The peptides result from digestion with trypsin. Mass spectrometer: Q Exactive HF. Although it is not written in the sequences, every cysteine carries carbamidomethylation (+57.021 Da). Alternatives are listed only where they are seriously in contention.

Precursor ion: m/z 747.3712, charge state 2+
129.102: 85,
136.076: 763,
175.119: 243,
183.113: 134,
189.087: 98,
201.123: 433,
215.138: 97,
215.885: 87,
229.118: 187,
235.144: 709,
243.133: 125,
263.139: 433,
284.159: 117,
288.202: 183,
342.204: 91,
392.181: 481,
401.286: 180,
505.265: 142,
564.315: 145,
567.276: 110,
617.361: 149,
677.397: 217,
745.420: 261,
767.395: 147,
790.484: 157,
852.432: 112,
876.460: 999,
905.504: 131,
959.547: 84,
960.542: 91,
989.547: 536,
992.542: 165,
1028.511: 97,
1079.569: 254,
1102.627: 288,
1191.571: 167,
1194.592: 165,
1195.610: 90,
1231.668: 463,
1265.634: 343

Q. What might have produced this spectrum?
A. EVADSSDIIFELR [90%]

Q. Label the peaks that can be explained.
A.
175.12  y1
201.12  a2
229.12  b2
288.20  y2
342.20  int(DII)
564.32  y4
677.40  y5
790.48  y6
905.50  y7
992.54  y8
1079.57  y9
1194.59  y10
1265.63  y11
Likely co-fragmented peptide: YVELIMQTDIIR/2 at m/z 747.41, with b2 263.14, b3 392.18, y3 401.29, b4 505.27, y5 617.36, y6 745.42, y7 876.46, y8 989.55, y9 1102.63, y10 1231.67